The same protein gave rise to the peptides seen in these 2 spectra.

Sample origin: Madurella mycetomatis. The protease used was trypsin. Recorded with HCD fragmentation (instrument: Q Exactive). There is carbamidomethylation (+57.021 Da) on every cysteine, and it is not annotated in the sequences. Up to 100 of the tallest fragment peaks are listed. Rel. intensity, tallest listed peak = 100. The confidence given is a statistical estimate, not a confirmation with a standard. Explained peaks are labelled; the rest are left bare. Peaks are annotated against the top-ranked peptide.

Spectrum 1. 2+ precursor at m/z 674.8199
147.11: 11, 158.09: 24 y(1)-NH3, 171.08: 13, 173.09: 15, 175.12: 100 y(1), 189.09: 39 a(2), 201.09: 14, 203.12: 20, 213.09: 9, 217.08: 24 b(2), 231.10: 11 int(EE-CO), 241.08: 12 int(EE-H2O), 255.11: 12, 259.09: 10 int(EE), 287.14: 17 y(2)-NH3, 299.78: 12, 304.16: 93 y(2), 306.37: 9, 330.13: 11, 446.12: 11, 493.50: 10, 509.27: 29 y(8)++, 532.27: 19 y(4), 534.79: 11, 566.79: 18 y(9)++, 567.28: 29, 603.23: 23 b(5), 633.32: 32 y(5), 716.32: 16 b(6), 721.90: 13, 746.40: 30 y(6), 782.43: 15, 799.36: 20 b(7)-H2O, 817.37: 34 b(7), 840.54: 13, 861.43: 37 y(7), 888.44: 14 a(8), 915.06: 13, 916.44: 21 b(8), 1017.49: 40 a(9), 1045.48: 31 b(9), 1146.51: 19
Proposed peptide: SEDRDLTVEER - very high, 99%

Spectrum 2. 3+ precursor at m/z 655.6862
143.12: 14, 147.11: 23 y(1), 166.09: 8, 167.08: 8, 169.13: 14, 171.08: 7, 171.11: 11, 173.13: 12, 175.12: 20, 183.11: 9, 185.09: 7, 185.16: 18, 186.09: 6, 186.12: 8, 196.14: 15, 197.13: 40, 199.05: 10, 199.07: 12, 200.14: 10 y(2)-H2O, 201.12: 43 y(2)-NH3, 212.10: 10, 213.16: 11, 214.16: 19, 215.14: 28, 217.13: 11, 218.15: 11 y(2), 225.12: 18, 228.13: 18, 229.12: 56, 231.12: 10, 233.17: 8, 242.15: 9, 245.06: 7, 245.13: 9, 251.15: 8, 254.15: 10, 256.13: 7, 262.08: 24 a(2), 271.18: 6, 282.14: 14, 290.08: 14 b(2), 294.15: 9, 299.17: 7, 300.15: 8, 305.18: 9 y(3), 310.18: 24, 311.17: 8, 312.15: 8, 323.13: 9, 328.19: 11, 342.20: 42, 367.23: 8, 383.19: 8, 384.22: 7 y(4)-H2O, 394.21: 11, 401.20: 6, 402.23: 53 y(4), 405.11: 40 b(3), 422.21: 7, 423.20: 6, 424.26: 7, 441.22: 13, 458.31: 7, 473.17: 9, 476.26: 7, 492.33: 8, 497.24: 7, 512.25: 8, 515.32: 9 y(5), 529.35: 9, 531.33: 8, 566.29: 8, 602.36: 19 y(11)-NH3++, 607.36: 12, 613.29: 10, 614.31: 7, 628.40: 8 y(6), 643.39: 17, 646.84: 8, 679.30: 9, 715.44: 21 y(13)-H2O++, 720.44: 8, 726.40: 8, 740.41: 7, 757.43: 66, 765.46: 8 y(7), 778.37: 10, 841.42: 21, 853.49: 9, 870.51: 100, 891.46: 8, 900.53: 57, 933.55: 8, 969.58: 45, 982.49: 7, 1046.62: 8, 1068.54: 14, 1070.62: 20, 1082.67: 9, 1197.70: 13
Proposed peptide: CEDILNVLDKHLIPSAK - very high, 99%

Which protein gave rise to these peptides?
DNA damage checkpoint protein rad24 (MMYC01_205052, A0A175W2D6).

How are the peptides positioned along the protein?
SEDRDLTVEER (40-50), CEDILNVLDKHLIPSAK (105-121).

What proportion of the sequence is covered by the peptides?
10% coverage, from 28 of 273 residues.